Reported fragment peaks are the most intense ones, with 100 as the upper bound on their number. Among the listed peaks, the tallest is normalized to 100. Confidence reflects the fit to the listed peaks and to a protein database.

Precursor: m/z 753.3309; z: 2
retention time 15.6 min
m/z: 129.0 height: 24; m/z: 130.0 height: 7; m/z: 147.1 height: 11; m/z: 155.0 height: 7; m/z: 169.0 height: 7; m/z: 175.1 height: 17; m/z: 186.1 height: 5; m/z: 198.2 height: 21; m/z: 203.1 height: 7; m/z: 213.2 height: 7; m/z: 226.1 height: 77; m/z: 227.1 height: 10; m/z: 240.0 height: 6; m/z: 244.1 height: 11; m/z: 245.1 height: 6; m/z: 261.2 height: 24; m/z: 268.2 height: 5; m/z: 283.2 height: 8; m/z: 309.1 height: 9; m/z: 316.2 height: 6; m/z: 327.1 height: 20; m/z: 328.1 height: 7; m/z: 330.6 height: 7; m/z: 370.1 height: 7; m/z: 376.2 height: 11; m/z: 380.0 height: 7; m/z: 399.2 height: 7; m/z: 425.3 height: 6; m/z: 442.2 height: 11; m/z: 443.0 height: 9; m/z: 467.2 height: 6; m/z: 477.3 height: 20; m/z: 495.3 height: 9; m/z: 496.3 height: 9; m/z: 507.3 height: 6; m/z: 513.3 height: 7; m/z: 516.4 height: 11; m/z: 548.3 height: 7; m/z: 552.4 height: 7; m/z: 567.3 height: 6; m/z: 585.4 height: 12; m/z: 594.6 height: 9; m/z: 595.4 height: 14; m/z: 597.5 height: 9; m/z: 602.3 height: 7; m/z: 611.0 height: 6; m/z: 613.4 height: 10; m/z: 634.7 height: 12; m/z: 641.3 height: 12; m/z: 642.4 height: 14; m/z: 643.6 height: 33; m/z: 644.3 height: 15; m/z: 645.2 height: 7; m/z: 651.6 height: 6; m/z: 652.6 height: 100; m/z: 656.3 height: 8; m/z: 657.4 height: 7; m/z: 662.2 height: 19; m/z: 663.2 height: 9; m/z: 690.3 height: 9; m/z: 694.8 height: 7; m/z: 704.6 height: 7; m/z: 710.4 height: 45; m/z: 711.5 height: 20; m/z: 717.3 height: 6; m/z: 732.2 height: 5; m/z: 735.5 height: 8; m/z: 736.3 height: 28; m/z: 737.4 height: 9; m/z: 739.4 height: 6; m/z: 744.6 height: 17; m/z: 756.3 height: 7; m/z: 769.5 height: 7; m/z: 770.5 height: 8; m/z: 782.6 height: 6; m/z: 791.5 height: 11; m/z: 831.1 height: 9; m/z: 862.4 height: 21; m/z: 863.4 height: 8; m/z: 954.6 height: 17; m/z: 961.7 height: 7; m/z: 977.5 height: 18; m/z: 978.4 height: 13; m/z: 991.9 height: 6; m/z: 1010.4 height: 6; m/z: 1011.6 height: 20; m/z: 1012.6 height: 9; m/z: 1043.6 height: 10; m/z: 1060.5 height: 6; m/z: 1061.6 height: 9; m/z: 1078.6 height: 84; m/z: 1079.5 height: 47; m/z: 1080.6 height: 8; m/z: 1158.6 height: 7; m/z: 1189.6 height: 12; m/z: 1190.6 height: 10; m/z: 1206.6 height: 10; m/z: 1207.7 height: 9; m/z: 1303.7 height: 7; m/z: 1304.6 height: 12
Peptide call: VCPQTDAENATDNK 0.99
Modifications: none
Theoretical neutral mass: 1504.6464 Da
From protein: Kinesin-like protein KIF21A (Kif21a, Q9QXL2)
Taxon: Mus musculus
Precursor neutral mass: 1504.647 Da
Fragment ions: 147.1 [y1], 261.2 [y2], 376.2 [y3], 477.3 [y4], 548.3 [y5], 662.2 [y6], 791.5 [y7], 862.4 [y8], 977.5 [y9], 1078.6 [y10], 1206.6 [y11], 1303.7 [y12], 652.6 [y12++], 203.1 [b2], 644.3 [b6], 1060.5 [y10-H2O], 1189.6 [y11-NH3], 186.1 [b2-NH3], 1011.6 [b10-H2O], 175.1 [a2], 744.6 [parent-H2O++], 645.2 [b6 iso1], 663.2 [y6 iso1], 863.4 [y8 iso1], 978.4 [y9 iso1], 1012.6 [b10-H2O iso1], 1079.5 [y10 iso1], 1190.6 [y11-NH3 iso1], 1207.7 [y11 iso1]

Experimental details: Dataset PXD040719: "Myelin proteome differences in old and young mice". The sample comes from Mus musculus. Sample details: strain: C57BL/6J; material: sciatic nerve myelin fraction (pooled nerves); extract: myelin isolated by sucrose gradient ultracentrifugation. The proteins were cleaved with trypsin. Fragment spectra were generated by HCD and measured on Orbitrap Fusion Lumos. Fragment tolerance: 0.5 m/z.